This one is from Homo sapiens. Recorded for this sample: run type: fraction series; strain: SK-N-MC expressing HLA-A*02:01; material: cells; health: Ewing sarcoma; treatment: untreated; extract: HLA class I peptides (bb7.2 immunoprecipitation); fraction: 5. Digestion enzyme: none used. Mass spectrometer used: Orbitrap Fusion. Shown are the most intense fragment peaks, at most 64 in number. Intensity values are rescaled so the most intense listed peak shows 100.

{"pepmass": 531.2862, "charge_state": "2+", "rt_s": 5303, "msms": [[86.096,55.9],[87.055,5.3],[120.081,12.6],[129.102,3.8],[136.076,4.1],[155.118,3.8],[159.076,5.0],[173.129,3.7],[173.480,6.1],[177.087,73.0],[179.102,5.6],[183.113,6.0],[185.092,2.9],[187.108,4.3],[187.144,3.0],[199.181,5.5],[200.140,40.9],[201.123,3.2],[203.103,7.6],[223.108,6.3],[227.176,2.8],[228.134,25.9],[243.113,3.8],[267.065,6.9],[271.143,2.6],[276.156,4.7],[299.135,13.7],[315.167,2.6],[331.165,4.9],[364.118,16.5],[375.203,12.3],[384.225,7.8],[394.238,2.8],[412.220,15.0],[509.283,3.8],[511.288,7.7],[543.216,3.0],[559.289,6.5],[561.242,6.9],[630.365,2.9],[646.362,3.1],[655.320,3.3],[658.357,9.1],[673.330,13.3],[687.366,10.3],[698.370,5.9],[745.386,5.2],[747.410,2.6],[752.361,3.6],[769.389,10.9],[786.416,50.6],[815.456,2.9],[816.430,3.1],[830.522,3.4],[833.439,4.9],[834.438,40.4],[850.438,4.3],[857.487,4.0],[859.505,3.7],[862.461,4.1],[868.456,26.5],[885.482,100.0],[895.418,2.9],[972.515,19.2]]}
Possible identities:
  NIFPSNLVSA, probability 99%
Elemental formula: C48H76N12O15; Theoretical neutral mass: 1060.5553 Da; Explained intensity: 76%; Bond coverage: 7 of 9; Species: Homo sapiens; Observed mass: 1060.558 Da
Peak assignments:
- 177.087: y2
- 276.156: y3
- 687.366: y7
- 834.438: y8
- 228.134: b2
- 375.203: b3
- 559.289: b5
- 673.330: b6
- 786.416: b7
- 885.482: b8
- 972.515: b9
- 159.076: y2-H2O
- 816.430: y8-H2O
- 655.320: b6-H2O
- 769.389: b7-NH3
- 868.456: b8-NH3
- 87.055: a1
- 200.140: a2
- 857.487: a8
- 185.092: internal PS
- 187.108: internal VS
- 299.135: internal PSN
- 315.167: internal SNL
- 412.220: internal PSNL
- 511.288: internal PSNLV
- 86.096: imm L/I
- 120.081: imm F